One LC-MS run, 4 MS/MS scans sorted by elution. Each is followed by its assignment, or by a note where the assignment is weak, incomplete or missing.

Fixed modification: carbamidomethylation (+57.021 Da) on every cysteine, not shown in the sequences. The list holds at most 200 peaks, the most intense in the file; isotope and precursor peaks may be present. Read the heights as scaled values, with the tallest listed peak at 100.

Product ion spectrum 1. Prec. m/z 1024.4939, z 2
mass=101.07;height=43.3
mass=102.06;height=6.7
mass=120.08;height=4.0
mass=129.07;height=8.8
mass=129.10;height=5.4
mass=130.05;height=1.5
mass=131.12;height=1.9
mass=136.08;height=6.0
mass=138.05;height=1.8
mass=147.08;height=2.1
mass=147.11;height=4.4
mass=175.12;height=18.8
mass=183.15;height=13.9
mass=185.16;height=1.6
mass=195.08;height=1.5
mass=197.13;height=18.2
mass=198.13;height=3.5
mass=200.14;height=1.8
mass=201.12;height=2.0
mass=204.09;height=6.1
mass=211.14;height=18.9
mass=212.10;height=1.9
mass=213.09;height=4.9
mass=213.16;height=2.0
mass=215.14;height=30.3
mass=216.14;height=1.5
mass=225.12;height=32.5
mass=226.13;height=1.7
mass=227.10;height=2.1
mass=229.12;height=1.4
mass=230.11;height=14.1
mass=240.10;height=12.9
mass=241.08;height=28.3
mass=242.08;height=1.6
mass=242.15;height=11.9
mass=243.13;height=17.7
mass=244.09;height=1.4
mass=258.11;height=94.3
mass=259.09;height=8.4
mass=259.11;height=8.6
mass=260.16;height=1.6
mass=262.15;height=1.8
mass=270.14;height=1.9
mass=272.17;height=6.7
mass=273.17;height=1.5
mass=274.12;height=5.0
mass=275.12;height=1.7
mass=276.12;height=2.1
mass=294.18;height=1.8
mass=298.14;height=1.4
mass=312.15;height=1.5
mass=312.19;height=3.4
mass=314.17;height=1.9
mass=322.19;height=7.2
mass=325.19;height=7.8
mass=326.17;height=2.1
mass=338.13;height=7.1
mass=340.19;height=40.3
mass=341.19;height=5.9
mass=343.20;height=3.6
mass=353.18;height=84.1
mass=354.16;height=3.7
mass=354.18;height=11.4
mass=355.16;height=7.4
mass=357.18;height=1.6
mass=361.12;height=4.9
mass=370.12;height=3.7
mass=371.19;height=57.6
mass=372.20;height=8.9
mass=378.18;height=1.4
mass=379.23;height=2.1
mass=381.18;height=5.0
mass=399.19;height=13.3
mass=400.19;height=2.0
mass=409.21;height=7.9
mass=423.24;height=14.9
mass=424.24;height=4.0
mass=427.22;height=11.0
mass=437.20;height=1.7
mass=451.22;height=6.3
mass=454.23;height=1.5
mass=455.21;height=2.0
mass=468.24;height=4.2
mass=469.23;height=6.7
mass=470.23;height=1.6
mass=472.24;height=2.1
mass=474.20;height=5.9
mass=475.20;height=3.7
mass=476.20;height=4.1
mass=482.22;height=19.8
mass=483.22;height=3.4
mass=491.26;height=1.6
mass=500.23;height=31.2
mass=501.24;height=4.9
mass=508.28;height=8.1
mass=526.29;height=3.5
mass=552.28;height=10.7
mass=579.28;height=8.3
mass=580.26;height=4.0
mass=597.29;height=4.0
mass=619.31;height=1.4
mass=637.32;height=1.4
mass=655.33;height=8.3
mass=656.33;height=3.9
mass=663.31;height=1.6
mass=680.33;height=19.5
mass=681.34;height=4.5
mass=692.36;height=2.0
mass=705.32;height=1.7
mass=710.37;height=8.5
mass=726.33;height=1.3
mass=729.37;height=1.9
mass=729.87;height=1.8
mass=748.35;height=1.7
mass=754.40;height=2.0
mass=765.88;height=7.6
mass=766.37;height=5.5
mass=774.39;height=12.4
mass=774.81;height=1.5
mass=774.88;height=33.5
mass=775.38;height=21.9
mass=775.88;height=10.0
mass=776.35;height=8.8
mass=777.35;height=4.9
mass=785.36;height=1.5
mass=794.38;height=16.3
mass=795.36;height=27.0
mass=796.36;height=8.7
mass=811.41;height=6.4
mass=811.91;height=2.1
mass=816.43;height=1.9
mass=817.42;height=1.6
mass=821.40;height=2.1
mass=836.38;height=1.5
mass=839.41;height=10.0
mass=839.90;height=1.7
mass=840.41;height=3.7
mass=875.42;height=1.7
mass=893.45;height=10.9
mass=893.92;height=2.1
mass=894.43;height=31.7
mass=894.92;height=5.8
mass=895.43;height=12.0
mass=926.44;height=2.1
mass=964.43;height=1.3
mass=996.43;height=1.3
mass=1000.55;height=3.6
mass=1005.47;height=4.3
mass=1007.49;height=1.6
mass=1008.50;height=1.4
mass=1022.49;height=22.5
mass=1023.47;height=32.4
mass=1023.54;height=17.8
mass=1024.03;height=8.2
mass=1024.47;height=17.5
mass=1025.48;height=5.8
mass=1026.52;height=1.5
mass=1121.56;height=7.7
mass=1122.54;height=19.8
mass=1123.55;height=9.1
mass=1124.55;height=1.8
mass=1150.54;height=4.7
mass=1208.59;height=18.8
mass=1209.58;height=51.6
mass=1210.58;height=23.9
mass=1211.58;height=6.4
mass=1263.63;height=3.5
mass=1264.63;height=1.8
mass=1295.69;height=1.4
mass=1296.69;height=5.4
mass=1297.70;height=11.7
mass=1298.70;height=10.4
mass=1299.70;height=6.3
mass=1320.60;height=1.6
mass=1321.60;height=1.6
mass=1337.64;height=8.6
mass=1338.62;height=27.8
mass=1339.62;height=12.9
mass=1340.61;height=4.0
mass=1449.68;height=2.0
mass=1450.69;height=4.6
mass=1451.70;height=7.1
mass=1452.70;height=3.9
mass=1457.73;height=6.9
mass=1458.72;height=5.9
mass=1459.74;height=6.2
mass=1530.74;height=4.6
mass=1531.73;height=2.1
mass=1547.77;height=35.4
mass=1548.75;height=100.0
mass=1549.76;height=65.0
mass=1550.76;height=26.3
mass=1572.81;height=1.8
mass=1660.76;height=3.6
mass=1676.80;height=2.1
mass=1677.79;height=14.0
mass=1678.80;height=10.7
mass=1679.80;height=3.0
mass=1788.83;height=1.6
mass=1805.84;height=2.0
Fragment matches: imm(Q) (101.07), a1 (102.06), imm(F) (120.08), y1 (175.12), internal PL-CO (183.15), internal VE-CO (201.12), internal PL (211.14), a2 (215.14), a2 iso1 (216.14), b2-H2O (225.12), b2-H2O iso1 (226.13), internal EP (227.10), internal VE (229.12), internal QE-CO (230.11), internal QE-H2O (240.10), internal IQ (242.15), b2 (243.13), internal N(deam)Q (244.09), internal QE (258.11), internal QE iso1 (259.11), y2 (322.19), internal EPL (340.19), internal EPL iso1 (341.19), a3 (343.20), b3-H2O (353.18), b3-NH3 (354.16), b3-H2O iso1 (354.18), internal QEP (355.16), b3 (371.19), b3 iso1 (372.20), y3 (423.24), y3 iso1 (424.24), internal PLES (427.22), internal IQEP (468.24), internal EPLE (469.23), internal EPLE iso1 (470.23), a4 (472.24), b4-H2O (482.22), b4-H2O iso1 (483.22), b4 (500.23), b4 iso1 (501.24), internal PLESV (526.29), y4 (552.28), b5-H2O (579.28), b5-NH3 (580.26), b5 (597.29), internal PLESVE (655.33), internal PLESVE iso1 (656.33), y5-NH3 (663.31), y5 (680.33), y5 iso1 (681.34), b6-H2O (692.36), b6 (710.37), y13-H2O++ (765.88), y13-H2O++ iso1 (766.37), y13++ (774.88), y13++ iso1 (775.38), y13++ iso2 (775.88), y6 (795.36), y6 iso1 (796.36), a7 (811.41), b7-H2O (821.40), b7 (839.41), b7 iso1 (840.41), y7 (894.43), y7 iso1 (895.43), b8 (926.44), y8-H2O (1005.47), y9 (1122.54), y9 iso1 (1123.55), y9 iso2 (1124.55), y10 (1209.58), y10 iso1 (1210.58), y10 iso2 (1211.58), y11-H2O (1320.60), y11-H2O iso1 (1321.60), y11 (1338.62), y11 iso1 (1339.62), y12 (1451.70), y12 iso1 (1452.70), y13-H2O (1530.74), y13-H2O iso1 (1531.73), y13 (1548.75), y13 iso1 (1549.76), y13 iso2 (1550.76), y14-NH3 (1660.76), y14 (1677.79), y14 iso1 (1678.80), y14 iso2 (1679.80), y15-NH3 (1788.83), y15 (1805.84)
Proposed sequence: EIQEPLESVEVN(deam)QETFR (prob. 0.98)
Precursor neutral mass: 2046.973 Da

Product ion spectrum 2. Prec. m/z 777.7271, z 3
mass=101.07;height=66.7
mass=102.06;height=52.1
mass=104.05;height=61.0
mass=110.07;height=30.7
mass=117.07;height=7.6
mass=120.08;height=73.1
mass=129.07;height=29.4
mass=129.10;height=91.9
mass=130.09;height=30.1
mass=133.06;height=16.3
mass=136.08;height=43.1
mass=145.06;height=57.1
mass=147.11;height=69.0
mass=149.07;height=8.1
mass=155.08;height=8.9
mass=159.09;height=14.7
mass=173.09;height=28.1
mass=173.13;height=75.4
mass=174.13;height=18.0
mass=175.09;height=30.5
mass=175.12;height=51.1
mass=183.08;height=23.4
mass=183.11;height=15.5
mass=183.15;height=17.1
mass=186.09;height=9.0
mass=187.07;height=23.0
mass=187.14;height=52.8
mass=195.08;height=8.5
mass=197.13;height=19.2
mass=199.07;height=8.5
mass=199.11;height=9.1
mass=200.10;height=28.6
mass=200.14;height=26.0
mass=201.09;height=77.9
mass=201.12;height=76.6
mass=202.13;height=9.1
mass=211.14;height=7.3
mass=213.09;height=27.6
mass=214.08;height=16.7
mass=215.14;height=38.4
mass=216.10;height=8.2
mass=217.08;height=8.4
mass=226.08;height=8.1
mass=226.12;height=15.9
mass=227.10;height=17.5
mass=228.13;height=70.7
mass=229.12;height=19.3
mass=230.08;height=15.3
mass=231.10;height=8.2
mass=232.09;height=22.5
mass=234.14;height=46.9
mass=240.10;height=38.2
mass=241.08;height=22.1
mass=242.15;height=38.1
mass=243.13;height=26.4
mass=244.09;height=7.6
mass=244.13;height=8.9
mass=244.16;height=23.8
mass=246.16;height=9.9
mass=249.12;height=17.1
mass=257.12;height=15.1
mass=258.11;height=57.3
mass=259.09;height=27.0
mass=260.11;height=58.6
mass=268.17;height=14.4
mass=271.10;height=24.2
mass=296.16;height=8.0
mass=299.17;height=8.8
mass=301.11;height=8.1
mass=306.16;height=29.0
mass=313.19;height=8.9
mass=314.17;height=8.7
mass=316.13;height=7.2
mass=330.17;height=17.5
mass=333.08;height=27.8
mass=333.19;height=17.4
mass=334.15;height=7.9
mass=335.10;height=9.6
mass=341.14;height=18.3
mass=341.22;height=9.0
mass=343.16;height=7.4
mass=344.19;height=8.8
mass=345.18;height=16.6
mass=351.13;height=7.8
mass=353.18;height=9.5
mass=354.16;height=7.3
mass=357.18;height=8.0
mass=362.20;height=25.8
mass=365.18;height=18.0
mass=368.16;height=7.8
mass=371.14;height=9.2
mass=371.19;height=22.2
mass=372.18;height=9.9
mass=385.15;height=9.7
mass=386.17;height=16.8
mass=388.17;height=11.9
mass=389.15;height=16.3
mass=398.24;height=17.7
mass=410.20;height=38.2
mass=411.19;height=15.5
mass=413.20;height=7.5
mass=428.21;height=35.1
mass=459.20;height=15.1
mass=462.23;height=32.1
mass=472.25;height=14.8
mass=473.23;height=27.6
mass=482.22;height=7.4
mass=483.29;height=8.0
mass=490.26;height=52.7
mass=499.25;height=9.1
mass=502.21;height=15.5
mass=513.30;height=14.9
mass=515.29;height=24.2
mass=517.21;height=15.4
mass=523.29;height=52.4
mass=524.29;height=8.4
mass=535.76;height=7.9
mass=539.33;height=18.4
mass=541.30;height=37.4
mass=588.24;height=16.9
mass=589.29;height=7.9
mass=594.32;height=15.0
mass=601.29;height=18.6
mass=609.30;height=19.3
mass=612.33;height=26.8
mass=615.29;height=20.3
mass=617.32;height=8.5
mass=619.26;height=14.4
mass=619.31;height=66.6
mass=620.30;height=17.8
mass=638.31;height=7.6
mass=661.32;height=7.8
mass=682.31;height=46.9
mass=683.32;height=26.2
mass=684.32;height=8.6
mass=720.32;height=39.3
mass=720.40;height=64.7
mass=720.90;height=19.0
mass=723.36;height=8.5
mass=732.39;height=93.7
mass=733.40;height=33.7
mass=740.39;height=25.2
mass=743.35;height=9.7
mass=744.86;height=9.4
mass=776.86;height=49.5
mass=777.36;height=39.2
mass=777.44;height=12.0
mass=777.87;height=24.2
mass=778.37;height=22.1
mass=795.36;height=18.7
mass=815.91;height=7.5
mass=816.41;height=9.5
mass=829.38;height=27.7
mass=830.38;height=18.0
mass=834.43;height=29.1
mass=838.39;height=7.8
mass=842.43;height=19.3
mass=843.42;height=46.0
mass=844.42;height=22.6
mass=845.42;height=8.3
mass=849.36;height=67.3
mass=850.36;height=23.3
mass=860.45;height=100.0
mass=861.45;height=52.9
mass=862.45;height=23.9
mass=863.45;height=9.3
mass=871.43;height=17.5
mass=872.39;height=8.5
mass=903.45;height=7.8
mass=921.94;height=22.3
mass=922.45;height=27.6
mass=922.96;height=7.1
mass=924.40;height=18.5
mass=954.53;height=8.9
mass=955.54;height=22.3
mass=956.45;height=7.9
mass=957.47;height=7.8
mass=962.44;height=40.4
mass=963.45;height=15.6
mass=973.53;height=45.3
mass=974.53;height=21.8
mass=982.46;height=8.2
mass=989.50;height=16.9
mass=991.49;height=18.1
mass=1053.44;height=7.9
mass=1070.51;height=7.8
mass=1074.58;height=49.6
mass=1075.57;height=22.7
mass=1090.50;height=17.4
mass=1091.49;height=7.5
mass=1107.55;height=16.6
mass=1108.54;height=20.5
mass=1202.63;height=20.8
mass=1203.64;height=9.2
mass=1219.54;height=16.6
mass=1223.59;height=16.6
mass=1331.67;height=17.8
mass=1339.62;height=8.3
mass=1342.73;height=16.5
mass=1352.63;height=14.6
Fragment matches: imm(Q) (101.07), a1 (102.06), imm(M) (104.05), y1-H2O (129.10), y1-NH3 (130.09), y1 (147.11), a2 (173.09), b2-H2O (183.08), b2 (201.09), y2 (234.14), b3-H2O (296.16), internal ALN (299.17), internal LAQ (313.19), b3 (314.17), internal LNL (341.22), y3-H2O (344.19), y3-NH3 (345.18), internal QLE-H2O (353.18), y3 (362.20), internal QEQ-H2O (368.16), internal MQE-H2O (371.14), internal QLE (371.19), internal QEQ (386.17), internal QMQ (388.17), internal MQE (389.15), b4-H2O (410.20), b4-NH3 (411.19), b4 (428.21), internal AQMQ (459.20), y4-H2O (472.25), y4-NH3 (473.23), y4 (490.26), internal QLEQ (499.25), a5 (513.30), internal QMQE (517.21), b5-H2O (523.29), b5-H2O iso1 (524.29), b5 (541.30), b6-H2O (594.32), y5-H2O (601.29), b6 (612.33), y5 (619.31), y5 iso1 (620.30), b7-NH3 (723.36), y6 (732.39), y6 iso1 (733.40), b7 (740.39), y7-H2O (842.43), y7-NH3 (843.42), y7-NH3 iso1 (844.42), y7-NH3 iso2 (845.42), y7 (860.45), y7 iso1 (861.45), y7 iso2 (862.45), y7 iso3 (863.45), b8 (871.43), y8 (973.53), y8 iso1 (974.53), b9-NH3 (982.46), y9 (1074.58), y9 iso1 (1075.57), y10 (1202.63), y10 iso1 (1203.64), y11 (1331.67), b12-H2O (1339.62)
Proposed sequence: EALNLAQMQEQTLQLEQQSK as its M+1 isotope (prob. 0.90)
Precursor neutral mass: 2330.159 Da (M+1 peak)

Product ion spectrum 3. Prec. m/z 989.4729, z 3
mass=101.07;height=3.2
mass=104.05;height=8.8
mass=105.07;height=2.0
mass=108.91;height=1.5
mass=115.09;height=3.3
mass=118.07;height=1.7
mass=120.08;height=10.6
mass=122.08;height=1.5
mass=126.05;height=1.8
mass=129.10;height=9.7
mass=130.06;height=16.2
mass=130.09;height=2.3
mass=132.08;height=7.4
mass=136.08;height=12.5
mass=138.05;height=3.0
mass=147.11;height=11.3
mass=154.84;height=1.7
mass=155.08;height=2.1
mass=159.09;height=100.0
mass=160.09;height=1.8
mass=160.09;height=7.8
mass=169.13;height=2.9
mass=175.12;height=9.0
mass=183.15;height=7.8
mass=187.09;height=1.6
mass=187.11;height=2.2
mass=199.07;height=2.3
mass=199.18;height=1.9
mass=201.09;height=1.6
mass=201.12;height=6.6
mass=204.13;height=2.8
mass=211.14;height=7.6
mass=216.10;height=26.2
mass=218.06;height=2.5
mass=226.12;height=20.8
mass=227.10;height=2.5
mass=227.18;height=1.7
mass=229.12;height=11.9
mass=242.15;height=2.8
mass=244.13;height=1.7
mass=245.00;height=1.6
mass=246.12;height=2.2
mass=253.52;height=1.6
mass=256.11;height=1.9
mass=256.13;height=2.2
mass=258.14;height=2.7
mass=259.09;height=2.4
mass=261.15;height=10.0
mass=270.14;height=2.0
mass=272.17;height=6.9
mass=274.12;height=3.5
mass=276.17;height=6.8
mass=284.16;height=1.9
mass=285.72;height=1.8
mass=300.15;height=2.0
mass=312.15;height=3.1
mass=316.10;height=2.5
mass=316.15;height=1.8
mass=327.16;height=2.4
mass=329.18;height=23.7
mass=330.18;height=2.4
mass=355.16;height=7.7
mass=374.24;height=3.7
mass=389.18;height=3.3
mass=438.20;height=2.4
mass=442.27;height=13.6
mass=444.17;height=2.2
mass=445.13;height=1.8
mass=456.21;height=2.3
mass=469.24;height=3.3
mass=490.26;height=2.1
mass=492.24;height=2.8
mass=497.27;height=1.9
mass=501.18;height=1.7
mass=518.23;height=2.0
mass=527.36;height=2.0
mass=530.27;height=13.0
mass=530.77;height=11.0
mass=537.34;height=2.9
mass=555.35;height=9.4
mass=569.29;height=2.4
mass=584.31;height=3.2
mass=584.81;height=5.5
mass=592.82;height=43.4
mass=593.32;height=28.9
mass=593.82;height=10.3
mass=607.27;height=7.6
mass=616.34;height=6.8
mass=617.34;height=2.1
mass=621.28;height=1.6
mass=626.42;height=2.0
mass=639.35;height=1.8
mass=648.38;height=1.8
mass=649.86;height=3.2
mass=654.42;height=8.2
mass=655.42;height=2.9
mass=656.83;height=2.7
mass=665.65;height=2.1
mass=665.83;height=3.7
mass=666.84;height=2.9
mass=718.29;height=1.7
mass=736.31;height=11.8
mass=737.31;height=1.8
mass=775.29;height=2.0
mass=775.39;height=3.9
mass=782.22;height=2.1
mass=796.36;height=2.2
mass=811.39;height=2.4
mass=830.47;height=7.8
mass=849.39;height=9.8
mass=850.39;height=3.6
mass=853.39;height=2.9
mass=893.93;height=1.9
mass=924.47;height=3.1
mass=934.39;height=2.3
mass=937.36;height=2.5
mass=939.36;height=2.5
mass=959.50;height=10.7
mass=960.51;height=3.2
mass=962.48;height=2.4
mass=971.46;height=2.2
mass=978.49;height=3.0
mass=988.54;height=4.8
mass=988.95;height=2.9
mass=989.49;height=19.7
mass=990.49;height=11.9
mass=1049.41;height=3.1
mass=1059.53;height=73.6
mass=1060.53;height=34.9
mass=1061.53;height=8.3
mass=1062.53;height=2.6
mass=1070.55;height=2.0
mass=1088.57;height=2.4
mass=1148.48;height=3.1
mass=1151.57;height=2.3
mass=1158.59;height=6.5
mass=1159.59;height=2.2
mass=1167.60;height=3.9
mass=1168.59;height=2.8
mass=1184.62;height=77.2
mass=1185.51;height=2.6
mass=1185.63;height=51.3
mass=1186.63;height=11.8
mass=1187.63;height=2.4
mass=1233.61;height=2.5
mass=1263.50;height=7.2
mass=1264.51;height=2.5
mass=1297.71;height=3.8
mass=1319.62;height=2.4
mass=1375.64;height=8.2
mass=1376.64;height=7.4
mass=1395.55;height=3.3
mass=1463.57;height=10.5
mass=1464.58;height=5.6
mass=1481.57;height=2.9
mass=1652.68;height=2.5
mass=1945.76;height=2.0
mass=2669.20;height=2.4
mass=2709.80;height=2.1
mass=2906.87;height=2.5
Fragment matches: imm(Q) (101.07), imm(Y) (136.08), y1 (175.12), b2-NH3 (199.07), b2 (216.10), y2 (276.17), b3-NH3 (312.15), b3 (329.18), b3 iso1 (330.18), b4 (442.27), y4 (492.24), a5 (527.36), y9++ (530.27), y9++ iso1 (530.77), b5-H2O (537.34), b5 (555.35), y5 (607.27), a6 (626.42), b6 (654.42), b6 iso1 (655.42), y6-H2O (718.29), y6 (736.31), y6 iso1 (737.31), y7 (849.39), y7 iso1 (850.39), y8 (962.48), y9 (1059.53), y9 iso1 (1060.53), y9 iso2 (1061.53), y9 iso3 (1062.53), y20-NH3++ (1148.48), y10 (1158.59), y10 iso1 (1159.59), y23++ (1319.62), y12 (1375.64), y12 iso1 (1376.64)
Proposed sequence: SQLLLVNSTQDNN(deam)YGCVPLLEDSETR (prob. 0.30); SQLLLVNSTQDN(deam)NYGCVPLLEDSETR (prob. 0.25); SQLLLVN(deam)STQDNNYGCVPLLEDSETR (prob. 0.25); SQLLLVNSTQ(deam)DNNYGCVPLLEDSETR (prob. 0.15)
The fragments leave the site open.
Precursor neutral mass: 2965.397 Da

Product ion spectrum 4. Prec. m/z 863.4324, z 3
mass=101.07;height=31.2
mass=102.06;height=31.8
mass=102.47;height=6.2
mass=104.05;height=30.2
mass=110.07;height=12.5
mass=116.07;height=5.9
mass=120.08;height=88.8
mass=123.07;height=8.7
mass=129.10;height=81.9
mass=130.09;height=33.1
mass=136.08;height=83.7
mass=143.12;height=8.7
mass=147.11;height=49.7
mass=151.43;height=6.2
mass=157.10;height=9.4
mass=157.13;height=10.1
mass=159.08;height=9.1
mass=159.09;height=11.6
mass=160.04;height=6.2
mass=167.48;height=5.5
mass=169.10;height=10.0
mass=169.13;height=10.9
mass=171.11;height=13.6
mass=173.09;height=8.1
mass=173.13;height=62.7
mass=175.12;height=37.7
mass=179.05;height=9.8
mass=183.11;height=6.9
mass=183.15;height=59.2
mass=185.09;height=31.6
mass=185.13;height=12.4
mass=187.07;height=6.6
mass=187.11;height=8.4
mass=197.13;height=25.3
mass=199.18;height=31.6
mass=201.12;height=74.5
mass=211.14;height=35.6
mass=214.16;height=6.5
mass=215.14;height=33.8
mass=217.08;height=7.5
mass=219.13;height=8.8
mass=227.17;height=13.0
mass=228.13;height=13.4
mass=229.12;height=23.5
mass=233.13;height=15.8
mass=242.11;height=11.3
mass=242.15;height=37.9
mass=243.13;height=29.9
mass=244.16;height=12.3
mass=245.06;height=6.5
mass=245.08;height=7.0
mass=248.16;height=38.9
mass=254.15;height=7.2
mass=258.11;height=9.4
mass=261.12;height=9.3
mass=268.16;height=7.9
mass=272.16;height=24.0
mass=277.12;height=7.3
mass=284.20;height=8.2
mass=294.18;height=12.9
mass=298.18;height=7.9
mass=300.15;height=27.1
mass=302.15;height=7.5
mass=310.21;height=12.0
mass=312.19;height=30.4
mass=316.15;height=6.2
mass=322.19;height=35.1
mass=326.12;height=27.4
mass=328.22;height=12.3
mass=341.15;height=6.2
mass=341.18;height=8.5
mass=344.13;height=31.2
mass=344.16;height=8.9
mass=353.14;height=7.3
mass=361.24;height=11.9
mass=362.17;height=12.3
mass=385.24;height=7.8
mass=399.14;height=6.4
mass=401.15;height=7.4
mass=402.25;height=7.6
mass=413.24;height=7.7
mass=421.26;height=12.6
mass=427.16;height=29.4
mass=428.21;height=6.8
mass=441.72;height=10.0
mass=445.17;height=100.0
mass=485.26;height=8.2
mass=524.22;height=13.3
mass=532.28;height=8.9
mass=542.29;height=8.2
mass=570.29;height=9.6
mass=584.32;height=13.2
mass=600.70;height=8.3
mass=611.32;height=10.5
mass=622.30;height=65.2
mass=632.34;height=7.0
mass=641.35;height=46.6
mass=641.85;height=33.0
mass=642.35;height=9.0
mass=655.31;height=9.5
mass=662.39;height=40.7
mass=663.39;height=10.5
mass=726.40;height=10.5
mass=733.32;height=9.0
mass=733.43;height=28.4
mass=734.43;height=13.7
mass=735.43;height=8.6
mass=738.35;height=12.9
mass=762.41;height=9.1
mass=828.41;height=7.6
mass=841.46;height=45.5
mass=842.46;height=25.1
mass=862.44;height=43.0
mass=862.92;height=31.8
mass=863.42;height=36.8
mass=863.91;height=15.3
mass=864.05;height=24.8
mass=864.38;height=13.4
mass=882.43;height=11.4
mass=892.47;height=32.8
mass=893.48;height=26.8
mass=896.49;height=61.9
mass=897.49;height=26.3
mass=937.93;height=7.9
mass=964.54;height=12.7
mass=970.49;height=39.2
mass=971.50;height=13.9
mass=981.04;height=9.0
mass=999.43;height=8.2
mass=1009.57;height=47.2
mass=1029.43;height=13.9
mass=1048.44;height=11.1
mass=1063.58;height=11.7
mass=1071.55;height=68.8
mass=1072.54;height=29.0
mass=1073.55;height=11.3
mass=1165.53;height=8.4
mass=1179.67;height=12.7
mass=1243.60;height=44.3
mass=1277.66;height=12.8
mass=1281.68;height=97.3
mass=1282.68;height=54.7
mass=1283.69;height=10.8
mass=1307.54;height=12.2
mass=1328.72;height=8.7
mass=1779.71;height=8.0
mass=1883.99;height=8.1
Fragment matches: imm(Q) (101.07), imm(E) (102.06), imm(M) (104.05), y2-NH3++ (116.07), y1-H2O (129.10), y1-NH3 (130.09), imm(Y) (136.08), y1 (147.11), a2 (173.13), b2-H2O (183.11), b2 (201.12), internal AGI (242.15), y2 (248.16), internal TGI-H2O (254.15), internal TGI (272.16), internal GIL (284.20), y5-H2O++ (294.18), internal GIM (302.15), b3 (316.15), internal TPY-H2O (344.16), y3 (361.24), internal TPY (362.17), internal TGIL (385.24), internal PYTGI (532.28), y6 (662.39), y6 iso1 (663.39), y7 (733.43), y7 iso1 (734.43), y7 iso2 (735.43), y14-NH3++ (762.41), y8 (896.49), y8 iso1 (897.49), y9 (1009.57), b10-H2O (1029.43), y11 (1179.67), b12 (1307.54)
Proposed sequence: TVDGMQQEGTPYTGILYAGIMLTK as its M+1 isotope (prob. 0.90)
Precursor neutral mass: 2587.275 Da (M+1 peak)

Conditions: Sample organism: Homo sapiens. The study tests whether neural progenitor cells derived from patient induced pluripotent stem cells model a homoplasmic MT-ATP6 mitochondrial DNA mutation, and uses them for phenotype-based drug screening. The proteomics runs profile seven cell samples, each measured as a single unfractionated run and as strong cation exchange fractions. Sample details: method: strong cation exchange fractionation; extract: strong cation exchange peptide fraction; fraction: SCX fraction 3. Proteins were subjected to digestion with trypsin. Fragmentation by HCD.